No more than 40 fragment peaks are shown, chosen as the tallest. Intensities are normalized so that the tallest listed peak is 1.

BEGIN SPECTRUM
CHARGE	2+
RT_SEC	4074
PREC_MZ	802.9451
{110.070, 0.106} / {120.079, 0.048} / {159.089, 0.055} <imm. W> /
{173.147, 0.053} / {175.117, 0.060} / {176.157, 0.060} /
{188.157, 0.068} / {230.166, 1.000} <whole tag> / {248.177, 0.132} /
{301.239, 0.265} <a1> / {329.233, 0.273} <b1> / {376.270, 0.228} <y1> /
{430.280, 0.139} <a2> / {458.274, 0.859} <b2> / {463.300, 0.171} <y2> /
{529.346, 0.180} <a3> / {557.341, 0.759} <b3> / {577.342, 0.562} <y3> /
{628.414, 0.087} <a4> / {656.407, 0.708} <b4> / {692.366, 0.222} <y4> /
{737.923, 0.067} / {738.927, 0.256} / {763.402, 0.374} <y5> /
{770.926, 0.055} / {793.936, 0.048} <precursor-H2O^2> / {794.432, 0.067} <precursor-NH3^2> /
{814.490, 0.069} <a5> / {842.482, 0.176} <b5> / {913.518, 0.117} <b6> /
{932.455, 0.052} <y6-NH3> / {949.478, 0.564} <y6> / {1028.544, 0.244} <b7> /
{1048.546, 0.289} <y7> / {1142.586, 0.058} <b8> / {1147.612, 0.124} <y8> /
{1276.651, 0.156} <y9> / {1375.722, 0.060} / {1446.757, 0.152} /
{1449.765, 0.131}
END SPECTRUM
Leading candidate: (+229.16)-VEVVWADNSK(+229.16) 0.99
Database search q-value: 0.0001; Protein match: (E3-independent) E2 ubiquitin-conjugating enzyme UBE2O (Ube2o, Q6ZPJ3); Location: 685-694; Protein's organism: Mus musculus; Measured neutral mass: 1603.876 Da; Stretches of unproven order: none

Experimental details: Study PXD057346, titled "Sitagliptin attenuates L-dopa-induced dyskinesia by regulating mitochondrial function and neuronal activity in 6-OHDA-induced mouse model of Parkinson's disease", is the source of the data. The specimen is from Mus musculus. Sample conditions: run type: fraction series; material: striatum; mixed conditions: vehicle + L-dopa and sitagliptin + L-dopa; fraction: fraction 01. Digested with trypsin. Instrument: Orbitrap Exploris 240, HCD.